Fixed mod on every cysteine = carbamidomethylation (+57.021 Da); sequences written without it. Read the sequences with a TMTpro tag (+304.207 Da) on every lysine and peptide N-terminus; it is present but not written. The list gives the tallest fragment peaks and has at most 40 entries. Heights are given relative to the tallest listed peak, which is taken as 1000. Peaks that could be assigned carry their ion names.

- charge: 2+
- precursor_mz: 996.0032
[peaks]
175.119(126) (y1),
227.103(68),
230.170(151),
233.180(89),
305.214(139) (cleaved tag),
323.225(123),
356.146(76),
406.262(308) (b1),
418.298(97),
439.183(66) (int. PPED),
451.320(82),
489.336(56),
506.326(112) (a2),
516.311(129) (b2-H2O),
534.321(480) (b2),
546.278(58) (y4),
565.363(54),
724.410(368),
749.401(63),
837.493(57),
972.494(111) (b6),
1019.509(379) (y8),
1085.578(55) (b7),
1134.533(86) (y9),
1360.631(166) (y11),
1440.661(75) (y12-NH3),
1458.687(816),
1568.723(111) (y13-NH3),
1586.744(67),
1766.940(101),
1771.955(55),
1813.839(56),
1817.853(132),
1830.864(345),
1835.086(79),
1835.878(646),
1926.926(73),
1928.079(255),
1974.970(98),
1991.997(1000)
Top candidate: TQPPEDISCIAWNR
P(correct): 0.99
Modified residues: only the fixed ones | Monoisotopic mass: 1989.9903 Da | Mass error: +0.8 ppm | From protein: Protein transport protein Sec31A (SEC31A, A0A9F5MZR7) | Protein's organism: Python bivittatus | Observed mass: 1989.992 Da

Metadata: The sample derives from Python bivittatus. The digesting enzyme was trypsin. What were the spectra measured on? Q Exactive HF-X. Fragment m/z values are singly charged equivalents where a charge could be assigned, and as recorded otherwise.